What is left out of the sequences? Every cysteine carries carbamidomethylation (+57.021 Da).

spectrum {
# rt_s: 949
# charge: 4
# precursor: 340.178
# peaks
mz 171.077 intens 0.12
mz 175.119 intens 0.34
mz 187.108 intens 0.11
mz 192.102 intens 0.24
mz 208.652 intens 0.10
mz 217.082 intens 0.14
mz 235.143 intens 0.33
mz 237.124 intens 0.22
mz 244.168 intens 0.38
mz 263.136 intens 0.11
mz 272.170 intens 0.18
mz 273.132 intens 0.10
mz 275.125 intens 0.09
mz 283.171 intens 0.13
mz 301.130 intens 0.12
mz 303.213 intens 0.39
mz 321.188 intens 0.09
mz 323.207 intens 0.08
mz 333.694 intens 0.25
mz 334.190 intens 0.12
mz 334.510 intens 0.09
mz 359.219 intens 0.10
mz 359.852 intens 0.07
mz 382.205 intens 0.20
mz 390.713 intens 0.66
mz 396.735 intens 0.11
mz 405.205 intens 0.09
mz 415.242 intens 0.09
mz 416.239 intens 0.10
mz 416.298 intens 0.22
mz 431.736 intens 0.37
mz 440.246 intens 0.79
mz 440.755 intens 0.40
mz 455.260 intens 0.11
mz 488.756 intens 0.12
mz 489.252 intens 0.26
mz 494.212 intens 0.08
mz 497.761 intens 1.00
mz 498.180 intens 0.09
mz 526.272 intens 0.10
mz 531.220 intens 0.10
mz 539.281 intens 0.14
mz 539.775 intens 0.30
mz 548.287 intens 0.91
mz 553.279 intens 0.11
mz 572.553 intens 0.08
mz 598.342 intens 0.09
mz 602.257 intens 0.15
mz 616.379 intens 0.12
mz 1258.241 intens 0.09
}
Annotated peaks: 497.76 y8 2+ | 548.29 y9 2+ | 440.25 y7 2+ | 390.71 y6 2+ | 431.74 y7-NH3 2+ | 175.12 y1 | 235.14 a2 | 539.78 y9-NH3 2+ | 489.25 y8-NH3 2+ | 333.69 y5 2+ | 382.21 y6-NH3 2+ | 272.17 y2 | 217.08 internal TD | 539.28 y9-H2O 2+ | 283.17 y4 2+ | 488.76 y8-H2O 2+ | 263.14 b2
Hits:
* VYTDVNTHRPR, 0.99
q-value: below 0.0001
Precursor neutral mass: 1356.683 Da
Probable co-eluting peptide: HYTEAIKR/3 at m/z 339.85, with 301.13 b2 | 303.21 y2 | 416.30 y3 | 531.22 b4 | 602.26 b5 | 616.38 y5

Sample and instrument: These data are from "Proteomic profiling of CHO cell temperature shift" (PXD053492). Species sampled: Cricetulus griseus. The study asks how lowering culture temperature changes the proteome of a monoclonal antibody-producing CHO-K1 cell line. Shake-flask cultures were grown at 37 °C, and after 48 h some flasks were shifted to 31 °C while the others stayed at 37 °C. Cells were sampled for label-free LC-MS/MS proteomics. Recorded for this sample: strain: CHO-K1 (monoclonal antibody producing); material: cells; medium: SFM-II; treatment: temperature shift to 31 °C. The peptides come from proteins digested with trypsin. Instrument: Orbitrap Eclipse (fragmentation by HCD).